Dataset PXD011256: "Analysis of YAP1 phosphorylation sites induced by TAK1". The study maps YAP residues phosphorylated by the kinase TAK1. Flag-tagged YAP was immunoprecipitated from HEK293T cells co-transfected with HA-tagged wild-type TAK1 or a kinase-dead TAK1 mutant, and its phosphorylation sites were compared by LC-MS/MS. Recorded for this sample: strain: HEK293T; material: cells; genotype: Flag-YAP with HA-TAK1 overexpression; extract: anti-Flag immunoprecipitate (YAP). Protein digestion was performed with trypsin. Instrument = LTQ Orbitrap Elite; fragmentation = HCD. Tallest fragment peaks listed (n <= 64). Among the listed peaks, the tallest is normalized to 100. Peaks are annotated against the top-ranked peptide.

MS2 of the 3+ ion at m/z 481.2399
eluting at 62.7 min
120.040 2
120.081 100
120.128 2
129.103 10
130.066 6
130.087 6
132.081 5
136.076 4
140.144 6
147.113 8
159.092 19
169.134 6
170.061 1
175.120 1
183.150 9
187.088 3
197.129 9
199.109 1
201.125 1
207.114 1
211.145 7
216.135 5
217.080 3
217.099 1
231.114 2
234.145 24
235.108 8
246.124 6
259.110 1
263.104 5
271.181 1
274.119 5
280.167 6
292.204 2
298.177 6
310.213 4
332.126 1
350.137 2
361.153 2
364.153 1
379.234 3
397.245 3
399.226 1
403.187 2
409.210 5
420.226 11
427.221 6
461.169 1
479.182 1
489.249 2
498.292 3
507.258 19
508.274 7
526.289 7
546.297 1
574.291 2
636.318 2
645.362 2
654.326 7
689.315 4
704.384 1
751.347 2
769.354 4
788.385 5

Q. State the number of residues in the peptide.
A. Its length is 12 residues.

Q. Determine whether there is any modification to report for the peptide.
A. Modifications to report: none.

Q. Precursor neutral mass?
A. Take the m/z, subtract 1.00728, multiply what remains by 3, and you get 1440.698 Da.

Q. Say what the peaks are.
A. imm. F 120.081 | y1-H2O+ 129.103 | y1-NH3+ 130.087 | y1+ 147.113 | imm. W 159.092 | a2+ 169.134 | internal-PL-CO 183.150 | b2+ 197.129 | internal-LS 201.125 | internal-FS-CO 207.114 | internal-PL 211.145 | y2-H2O+ 216.135 | internal-SE 217.080 | internal-FS-H2O 217.099 | y2+ 234.145 | internal-FS 235.108 | internal-SW-CO 246.124 | internal-FD 263.104 | internal-SW 274.119 | internal-PLS-H2O 280.167 | b3-H2O+ 292.204 | internal-PLS 298.177 | b3+ 310.213 | internal-DFS-H2O 332.126 | internal-DFS 350.137 | internal-SWS 361.153 | internal-SEF 364.153 | b4-H2O+ 379.234 | b4+ 397.245 | y3+ 420.226 | internal-PLSE 427.221 | internal-SEFD 479.182 | y4-H2O+ 489.249 | a5+ 498.292 | y4+ 507.258 | b5-H2O+ 508.274 | b5+ 526.289 | internal-PLSEF 574.291 | y5-H2O+ 636.318 | y5+ 654.326 | internal-PLSEFD 689.315 | y6-H2O+ 751.347 | y6+ 769.354 | b7+ 788.385

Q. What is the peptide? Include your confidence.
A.
1. VPLSEFDFSWSK (prob. 99%)

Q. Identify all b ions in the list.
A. b2, b3, b4, b5 and b7.

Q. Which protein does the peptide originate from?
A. ATP-dependent RNA helicase DDX18 (DDX18, Q9NVP1), residues 546 to 557.

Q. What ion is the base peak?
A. Assignment for m/z 120.081: imm. F, i.e. the immonium ion of phenylalanine.

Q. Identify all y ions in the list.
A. y1, y2, y3, y4, y5 and y6.